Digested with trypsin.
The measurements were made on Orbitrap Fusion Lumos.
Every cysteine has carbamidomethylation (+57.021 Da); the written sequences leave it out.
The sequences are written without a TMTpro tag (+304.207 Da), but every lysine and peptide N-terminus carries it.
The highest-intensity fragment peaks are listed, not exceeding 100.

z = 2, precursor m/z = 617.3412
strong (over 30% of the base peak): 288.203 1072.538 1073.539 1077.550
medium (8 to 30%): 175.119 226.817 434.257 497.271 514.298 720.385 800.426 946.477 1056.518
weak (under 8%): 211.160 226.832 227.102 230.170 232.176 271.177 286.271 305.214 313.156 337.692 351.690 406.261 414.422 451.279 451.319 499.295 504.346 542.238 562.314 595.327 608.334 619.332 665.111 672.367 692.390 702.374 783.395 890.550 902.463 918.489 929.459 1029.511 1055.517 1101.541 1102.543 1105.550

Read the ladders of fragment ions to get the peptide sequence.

Since the precursor at m/z 617.3412 has charge 2+, its neutral mass is 1232.668 Da.

Take water plus a proton (19.018) as the start and read the y series from the C-terminus:
y1 175.119: +156.101 = R
y2 288.203: +113.084 = L/I
y4 514.298: +226.095 = a gap that could be E + P
y6 672.367: +158.069 = a gap that could be A + S, or G + T
y7 800.426: +128.059 = Q
Whole peptide (MH+) minus the last y ion: 433.25 = E with the terminal +304.21

Reading from the N-terminal end, the b series starts at a proton (1.007):
b1 434.257: +433.250 = E with the terminal +304.21
b2 562.314: +128.057 = Q
b3 619.332: +57.018 = G
b4 720.385: +101.053 = T
b6 946.477: +226.092 = a gap that could be E + P
Subtracting water and the last b ion from MH+: 269.19 = a gap that could be L/I + R

These singly charged ions give only part of the sequence: EQGT{226.092}LR. Read L as L or I.

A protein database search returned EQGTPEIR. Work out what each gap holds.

226.092 = PE (calculated 226.095)
Whole peptide: calculated 1232.669 Da, measured 1232.668.

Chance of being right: 99%
Labelled peaks:
y2	288.203
b6	946.477
b4	720.385
y7	800.426
y4-NH3	497.271
y1	175.119
b1	434.257
y4	514.298
y6	672.367
a4	692.390
prec-H2O^2	608.334
y2-NH3	271.177
b2	562.314
intact tag	305.214
b4-H2O	702.374
y7-NH3	783.395
b3	619.332
a6	918.489
b6-NH3	929.459
a1	406.261